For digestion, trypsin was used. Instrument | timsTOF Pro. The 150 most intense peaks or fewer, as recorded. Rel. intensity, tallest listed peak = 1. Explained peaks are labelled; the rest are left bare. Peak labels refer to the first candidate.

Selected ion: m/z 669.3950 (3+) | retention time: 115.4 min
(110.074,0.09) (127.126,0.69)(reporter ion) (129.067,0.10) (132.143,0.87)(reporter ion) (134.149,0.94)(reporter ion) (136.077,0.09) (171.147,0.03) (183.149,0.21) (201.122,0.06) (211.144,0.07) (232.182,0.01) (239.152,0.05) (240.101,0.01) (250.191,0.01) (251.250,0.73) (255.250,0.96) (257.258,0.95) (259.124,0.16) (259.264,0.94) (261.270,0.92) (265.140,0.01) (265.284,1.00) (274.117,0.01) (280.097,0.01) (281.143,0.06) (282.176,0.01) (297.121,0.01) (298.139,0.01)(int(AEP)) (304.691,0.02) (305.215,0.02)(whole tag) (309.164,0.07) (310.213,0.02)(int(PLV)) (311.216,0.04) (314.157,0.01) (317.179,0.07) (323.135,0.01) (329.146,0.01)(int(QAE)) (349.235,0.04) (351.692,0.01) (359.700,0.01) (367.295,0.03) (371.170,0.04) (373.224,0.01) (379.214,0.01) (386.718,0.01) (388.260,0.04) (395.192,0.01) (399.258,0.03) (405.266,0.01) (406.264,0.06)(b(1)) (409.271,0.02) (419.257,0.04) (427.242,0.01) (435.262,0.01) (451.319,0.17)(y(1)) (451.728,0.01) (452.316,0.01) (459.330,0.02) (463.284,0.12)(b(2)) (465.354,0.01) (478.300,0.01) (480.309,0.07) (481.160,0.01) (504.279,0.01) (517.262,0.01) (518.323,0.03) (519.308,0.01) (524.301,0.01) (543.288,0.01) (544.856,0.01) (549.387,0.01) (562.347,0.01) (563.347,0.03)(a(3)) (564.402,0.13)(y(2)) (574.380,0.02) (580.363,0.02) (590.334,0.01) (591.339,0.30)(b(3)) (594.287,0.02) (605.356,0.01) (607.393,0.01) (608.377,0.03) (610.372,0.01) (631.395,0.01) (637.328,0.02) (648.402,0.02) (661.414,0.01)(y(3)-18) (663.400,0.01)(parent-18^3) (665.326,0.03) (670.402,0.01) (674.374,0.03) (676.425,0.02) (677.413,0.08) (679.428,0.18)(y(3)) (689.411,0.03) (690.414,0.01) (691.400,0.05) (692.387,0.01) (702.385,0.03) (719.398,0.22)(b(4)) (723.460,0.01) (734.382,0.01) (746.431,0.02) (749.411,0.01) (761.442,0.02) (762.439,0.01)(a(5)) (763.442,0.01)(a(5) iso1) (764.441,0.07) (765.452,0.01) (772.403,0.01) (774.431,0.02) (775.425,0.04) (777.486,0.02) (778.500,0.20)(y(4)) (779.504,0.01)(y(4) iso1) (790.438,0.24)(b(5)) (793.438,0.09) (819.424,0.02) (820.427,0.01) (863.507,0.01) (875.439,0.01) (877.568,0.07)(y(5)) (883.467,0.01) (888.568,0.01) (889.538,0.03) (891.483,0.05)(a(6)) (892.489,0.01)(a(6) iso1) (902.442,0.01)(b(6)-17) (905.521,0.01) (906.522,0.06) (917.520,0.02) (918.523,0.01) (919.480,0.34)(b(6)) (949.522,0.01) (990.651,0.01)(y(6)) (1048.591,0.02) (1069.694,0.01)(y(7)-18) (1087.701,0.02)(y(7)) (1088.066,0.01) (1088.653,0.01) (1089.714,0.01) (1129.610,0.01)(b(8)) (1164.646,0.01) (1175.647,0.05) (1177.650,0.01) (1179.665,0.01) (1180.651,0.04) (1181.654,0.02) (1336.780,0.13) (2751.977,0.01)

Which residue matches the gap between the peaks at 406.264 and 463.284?
The distance between the peaks is 57.020, which fits the residue mass of glycine (G), 57.021.

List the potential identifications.
[TMTpro]-TGQQAEPLVVDLK[TMTpro] (99%)

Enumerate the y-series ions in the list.
y1, y2, y3, y4, y5, y6 and y7.

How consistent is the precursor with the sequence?
Since the calculated m/z is 669.3974, the error works out to -3.6 ppm.